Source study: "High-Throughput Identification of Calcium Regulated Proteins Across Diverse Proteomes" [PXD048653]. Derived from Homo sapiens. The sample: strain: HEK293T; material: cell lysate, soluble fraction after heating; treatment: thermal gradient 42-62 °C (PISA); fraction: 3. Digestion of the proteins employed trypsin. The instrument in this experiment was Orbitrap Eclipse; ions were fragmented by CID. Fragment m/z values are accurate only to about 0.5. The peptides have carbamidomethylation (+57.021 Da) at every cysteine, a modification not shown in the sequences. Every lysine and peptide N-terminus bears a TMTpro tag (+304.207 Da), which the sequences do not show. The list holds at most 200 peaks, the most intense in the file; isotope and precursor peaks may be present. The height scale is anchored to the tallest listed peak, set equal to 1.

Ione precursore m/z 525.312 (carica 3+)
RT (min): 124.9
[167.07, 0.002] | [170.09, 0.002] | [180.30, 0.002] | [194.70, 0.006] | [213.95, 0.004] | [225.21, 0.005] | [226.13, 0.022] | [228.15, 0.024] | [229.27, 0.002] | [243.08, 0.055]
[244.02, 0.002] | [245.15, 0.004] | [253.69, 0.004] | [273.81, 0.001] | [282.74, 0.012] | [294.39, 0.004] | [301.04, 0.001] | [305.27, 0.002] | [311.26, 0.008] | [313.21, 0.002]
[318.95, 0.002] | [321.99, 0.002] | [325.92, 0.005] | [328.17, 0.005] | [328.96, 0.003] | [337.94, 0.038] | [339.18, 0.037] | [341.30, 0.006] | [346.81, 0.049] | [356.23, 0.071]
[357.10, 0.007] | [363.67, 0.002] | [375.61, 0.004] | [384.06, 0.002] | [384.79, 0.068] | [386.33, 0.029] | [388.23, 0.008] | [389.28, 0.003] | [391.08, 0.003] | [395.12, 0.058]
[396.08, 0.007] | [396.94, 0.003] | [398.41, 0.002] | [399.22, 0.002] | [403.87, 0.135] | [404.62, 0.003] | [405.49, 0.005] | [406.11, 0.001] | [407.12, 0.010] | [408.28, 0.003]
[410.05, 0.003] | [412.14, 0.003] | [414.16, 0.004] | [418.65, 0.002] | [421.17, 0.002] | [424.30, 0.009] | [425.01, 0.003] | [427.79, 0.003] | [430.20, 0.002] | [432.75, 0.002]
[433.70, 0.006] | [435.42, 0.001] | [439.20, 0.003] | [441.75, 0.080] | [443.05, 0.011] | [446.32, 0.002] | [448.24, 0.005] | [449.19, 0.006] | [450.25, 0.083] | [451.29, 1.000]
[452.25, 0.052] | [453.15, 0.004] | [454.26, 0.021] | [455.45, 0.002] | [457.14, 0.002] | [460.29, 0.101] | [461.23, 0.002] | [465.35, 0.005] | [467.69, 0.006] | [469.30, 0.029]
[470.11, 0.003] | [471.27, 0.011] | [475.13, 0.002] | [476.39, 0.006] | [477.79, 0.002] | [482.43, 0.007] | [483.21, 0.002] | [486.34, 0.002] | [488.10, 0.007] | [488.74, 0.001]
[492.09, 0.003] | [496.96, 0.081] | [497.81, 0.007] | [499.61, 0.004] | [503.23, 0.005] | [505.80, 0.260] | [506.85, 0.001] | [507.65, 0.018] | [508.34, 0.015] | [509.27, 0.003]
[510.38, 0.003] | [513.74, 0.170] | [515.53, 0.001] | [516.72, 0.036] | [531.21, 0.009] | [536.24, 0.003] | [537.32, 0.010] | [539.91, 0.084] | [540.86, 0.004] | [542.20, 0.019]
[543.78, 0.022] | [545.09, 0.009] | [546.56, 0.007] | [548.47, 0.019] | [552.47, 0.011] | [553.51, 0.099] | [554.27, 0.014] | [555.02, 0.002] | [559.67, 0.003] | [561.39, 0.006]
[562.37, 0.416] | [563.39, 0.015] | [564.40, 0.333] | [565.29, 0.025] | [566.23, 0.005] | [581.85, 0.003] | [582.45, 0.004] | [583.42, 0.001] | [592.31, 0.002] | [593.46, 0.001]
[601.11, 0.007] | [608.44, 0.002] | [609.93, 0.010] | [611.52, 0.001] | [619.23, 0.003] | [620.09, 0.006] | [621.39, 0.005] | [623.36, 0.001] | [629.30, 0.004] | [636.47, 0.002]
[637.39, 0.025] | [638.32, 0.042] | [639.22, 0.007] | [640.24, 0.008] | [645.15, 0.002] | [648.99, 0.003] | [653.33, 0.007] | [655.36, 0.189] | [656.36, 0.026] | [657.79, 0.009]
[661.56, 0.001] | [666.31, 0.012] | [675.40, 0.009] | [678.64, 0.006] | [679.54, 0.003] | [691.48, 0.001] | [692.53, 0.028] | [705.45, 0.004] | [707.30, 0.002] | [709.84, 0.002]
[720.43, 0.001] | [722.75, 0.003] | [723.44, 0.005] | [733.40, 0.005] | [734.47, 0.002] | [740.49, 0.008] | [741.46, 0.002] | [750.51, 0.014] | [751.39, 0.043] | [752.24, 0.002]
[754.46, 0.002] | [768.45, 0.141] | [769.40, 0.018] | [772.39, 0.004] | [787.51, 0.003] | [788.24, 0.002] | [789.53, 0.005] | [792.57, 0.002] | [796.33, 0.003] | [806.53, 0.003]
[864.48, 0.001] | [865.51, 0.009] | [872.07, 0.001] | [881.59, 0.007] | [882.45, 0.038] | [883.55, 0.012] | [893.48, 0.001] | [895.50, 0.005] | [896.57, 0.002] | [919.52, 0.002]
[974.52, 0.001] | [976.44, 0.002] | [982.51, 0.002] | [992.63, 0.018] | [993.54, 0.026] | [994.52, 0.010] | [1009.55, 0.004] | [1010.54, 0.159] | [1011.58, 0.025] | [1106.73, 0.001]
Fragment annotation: y1 451.29 | y1^2 226.13 | y2 564.40 | y3 692.53 | y3^2 346.81 | y5 993.54 | b4 882.45 | b4^2 441.75 | b5 1010.54 | b5^2 505.80 | b6^2 562.37 | b5-H2O^2 496.96 | b6-H2O^2 or a2 553.51 | y1 13C 452.25 | y2 13C 565.29 | b4 13C 883.55 | y5 13C 994.52 | b5 13C 1011.58
Candidates:
  YLWDQLK	confident, 99%
Formula: C63[13C]14H118N12[15N]4O18
Explained intensity: 54%
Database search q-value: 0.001
Residues the ladder does not order: Y1-L2, W3-D4